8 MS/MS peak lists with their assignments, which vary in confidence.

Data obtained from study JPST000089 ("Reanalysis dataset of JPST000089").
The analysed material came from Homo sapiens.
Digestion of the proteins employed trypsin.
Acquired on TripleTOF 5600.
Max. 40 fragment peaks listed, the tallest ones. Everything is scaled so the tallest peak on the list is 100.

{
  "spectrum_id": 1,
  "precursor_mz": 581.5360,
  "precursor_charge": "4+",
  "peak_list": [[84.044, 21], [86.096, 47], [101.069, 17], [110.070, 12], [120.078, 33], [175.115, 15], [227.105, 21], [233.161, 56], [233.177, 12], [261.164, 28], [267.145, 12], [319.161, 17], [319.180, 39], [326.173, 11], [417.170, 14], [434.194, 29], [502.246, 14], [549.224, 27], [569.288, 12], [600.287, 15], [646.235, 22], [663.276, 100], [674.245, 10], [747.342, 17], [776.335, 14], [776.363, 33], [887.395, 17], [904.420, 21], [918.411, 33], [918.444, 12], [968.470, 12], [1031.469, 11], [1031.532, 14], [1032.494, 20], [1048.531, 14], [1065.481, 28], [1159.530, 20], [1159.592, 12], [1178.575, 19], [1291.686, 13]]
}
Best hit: IFFSDIHFGNIQQINDDGSR (confidence 90%)
Fragment assignments:
319.18  y3
434.19  y4
549.22  y5
663.28  y6
776.36  y7
904.42  y8
1032.49  y9
261.16  b2
1178.58  b10
1031.47  b18²⁺
417.17  y4-NH3
646.24  y6-NH3
887.40  y8-NH3
233.16  a2
84.04  imm(Q-NH3)
86.10  imm(L/I)
110.07  imm(H)
120.08  imm(F)

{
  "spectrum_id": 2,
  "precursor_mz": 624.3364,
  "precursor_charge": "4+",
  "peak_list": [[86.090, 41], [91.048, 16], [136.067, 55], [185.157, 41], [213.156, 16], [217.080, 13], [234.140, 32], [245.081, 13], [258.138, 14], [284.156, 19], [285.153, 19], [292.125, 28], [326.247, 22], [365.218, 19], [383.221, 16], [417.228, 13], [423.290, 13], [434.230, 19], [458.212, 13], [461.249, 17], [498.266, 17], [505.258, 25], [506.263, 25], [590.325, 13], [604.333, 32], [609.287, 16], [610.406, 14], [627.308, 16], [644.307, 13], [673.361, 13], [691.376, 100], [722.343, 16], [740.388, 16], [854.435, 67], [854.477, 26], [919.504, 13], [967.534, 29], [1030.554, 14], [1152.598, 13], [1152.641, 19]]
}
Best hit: VILPVSVDEYQVGQLYSVAEASK (confidence 90%)
Fragment assignments:
234.14  y2
434.23  y4
505.26  y5
604.33  y6
691.38  y7
854.44  y8
967.53  y9
1152.60  y11
213.16  b2
326.25  b3
423.29  b4
673.36  y7-H2O

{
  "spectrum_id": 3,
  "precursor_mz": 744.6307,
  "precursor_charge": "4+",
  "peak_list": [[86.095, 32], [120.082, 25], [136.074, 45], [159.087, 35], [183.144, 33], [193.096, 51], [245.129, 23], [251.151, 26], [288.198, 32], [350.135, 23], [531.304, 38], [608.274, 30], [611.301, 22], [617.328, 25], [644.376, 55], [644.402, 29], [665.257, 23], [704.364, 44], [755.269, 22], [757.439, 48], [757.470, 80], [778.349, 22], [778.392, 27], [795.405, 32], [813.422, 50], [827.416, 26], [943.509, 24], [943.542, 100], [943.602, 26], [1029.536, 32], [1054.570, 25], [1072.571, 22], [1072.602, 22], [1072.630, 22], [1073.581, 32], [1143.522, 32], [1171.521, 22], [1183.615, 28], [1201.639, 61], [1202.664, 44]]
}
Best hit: LHLQSTDYGNFLANEASPLTVSVIDDR (confidence 60%)
Fragment assignments:
617.33  y5
704.36  y6
1201.64  y11
251.15  b2
795.41  b7
86.10  imm(L/I)
120.08  imm(F)
136.07  imm(Y)

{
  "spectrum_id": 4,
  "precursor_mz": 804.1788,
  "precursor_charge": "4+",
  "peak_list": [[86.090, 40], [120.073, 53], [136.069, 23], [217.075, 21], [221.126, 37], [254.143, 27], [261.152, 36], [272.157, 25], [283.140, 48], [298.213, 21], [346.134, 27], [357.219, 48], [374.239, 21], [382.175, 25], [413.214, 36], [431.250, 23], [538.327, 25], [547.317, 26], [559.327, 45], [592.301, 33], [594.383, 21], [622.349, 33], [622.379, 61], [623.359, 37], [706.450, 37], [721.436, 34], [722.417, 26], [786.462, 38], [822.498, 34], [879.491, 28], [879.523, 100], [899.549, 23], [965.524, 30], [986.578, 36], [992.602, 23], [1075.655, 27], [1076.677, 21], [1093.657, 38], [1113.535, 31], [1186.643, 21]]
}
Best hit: RTVPPAVTGITFLSGGQSEEEASINLNAINK (confidence 90%)
Fragment assignments:
261.15  y2
374.24  y3
559.33  y5
786.46  y7
899.55  y8
986.58  y9
1186.64  y11
357.22  b3
622.38  b6
721.44  b7
822.50  b8
879.49  b9
992.60  b10
1093.66  b11
547.32  b11²⁺
431.25  b9-H2O²⁺
1075.66  b11-H2O
538.33  b11-H2O²⁺

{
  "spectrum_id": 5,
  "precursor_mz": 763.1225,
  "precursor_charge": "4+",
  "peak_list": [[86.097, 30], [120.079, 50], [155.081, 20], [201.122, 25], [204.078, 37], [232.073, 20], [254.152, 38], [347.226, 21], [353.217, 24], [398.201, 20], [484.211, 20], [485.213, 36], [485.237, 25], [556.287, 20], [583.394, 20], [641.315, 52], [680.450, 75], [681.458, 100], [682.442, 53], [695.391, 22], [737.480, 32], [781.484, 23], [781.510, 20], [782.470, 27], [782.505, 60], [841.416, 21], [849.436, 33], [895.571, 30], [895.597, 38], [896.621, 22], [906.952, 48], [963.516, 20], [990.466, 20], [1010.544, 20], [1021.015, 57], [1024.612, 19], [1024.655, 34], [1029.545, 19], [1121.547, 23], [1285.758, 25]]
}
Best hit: C[Carbamidomethyl]APGVVGPAEADIDFDIIRNDNDTFTVK (confidence 90%)
Fragment assignments:
347.23  y3
849.44  y14²⁺
906.95  y15²⁺
1021.02  y17²⁺
232.07  b2
485.21  b5
641.32  b7
990.47  b19-NH3²⁺
204.08  a2
254.15  int(PGV)
484.21  int(PAEAD)
86.10  imm(L/I)
120.08  imm(F)

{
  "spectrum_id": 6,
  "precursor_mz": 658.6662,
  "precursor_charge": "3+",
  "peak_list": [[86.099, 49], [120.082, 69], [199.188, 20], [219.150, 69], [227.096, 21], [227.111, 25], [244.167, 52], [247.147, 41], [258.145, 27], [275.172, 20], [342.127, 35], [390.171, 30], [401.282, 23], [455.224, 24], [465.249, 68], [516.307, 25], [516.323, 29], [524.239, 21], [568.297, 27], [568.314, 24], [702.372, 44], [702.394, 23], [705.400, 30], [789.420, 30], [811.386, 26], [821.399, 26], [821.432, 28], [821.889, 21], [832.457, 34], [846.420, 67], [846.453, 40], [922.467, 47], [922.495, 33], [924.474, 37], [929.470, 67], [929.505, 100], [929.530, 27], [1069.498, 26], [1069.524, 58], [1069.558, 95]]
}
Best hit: IDLPEYQGEPDEISIQK (confidence 90%)
Fragment assignments:
275.17  y2
832.46  y7
929.51  y8
465.25  y8²⁺
568.30  b5
258.15  y2-NH3
390.17  int(PEY)
86.10  imm(L/I)

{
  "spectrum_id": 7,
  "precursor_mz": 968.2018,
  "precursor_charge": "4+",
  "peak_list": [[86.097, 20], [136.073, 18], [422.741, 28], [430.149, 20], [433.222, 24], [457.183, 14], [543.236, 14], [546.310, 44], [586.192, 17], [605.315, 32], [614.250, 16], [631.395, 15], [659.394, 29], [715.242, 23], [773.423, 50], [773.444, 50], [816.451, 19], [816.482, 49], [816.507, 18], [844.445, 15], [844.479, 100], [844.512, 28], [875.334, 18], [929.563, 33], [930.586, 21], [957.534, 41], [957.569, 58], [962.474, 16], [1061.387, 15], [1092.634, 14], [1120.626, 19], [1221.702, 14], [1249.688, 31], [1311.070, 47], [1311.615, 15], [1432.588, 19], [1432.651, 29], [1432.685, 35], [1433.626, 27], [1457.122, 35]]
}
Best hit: RFEIINAIYEPTEEEC[Carbamidomethyl]EWKPDEEDEISEELK (confidence 90%)
Fragment assignments:
605.32  y5
962.47  y8
1432.65  y12
1311.07  y21²⁺
1457.12  y23²⁺
433.22  b3
546.31  b4
659.39  b5
773.42  b6
844.48  b7
422.74  b7²⁺
957.57  b8
1120.63  b9
1249.69  b10
631.40  a5
816.48  a7
929.56  a8
1092.63  a9
86.10  imm(L/I)
136.07  imm(Y)

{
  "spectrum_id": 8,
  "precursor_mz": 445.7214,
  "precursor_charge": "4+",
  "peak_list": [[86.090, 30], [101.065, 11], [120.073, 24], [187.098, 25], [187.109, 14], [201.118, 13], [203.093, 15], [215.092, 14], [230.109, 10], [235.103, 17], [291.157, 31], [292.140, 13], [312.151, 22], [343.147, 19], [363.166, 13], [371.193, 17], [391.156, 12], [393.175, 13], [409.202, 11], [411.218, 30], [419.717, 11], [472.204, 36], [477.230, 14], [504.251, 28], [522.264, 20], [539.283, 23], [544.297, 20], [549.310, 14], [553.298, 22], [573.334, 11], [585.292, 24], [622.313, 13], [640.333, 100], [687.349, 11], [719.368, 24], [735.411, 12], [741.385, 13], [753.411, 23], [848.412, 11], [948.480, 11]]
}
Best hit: GADFLVTEVENGGSLGSK (confidence 60%)
Fragment assignments:
719.37  y8
848.41  y9
391.16  b4
504.25  b5
585.29  b6-H2O
363.17  a4